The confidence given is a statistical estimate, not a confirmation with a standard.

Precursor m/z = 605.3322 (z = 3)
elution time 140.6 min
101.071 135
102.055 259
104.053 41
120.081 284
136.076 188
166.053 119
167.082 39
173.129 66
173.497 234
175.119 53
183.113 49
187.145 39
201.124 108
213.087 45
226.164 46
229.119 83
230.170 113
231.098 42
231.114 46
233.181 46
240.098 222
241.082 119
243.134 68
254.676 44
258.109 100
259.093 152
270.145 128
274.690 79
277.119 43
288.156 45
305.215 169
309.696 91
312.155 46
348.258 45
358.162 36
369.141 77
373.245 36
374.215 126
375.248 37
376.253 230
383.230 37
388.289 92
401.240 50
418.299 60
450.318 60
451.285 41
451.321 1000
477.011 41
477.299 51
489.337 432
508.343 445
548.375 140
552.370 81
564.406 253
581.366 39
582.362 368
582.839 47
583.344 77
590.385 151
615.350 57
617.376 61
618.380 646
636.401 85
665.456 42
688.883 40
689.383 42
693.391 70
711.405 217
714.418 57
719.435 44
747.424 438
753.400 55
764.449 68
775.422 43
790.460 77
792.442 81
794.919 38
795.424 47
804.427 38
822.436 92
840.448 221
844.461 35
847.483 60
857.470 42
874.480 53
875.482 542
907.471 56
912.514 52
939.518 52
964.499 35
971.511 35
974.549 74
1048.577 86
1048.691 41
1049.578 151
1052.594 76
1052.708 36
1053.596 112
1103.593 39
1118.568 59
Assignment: [+304.2071]-ALEQ[+0.9840]QVEEMK[+304.2071]
Match confidence: firm, 99%
Chemical formula: C66[13C]14H134N14[15N]4O26S
Calculated monoisotopic mass: 1812.9788 Da
Precursor mass error: -2.2 ppm
Share of listed intensity explained: 52%
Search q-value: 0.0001
Protein: Myosin-9 (Myh9, Q8VDD5)
Protein's organism: Mus musculus
Order taken from the database: none
What each peak is:
mz,ion
101.071,immonium Q
102.055,immonium E
104.053,immonium M
201.124,VE-CO internal
226.164,y1²⁺
229.119,VE internal
231.098,EQ[+0.9840]-CO internal
241.082,EQ[+0.9840]-H2O internal
243.134,LE internal
258.109,Q[+0.9840]Q internal
259.093,EQ[+0.9840] internal
305.215,intact tag
348.258,a1
358.162,VEE internal
376.253,b1
451.321,y1
489.337,b2
582.362,y2
590.385,a3
618.380,b3
693.391,y3-H2O
711.405,y3
747.424,b4
822.436,y4-H2O
840.448,y4
847.483,a5
857.470,b5-H2O
875.482,b5
939.518,y5
974.549,b6
1103.593,b7

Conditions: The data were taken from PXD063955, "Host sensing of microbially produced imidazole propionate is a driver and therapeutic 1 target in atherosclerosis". Sampled organism(s): Mus musculus. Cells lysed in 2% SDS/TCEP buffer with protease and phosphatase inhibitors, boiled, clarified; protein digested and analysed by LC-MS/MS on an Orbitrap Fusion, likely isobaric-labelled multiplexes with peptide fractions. The enzyme used for digestion was trypsin. Fragmentation by HCD; spectra measured on Orbitrap Fusion.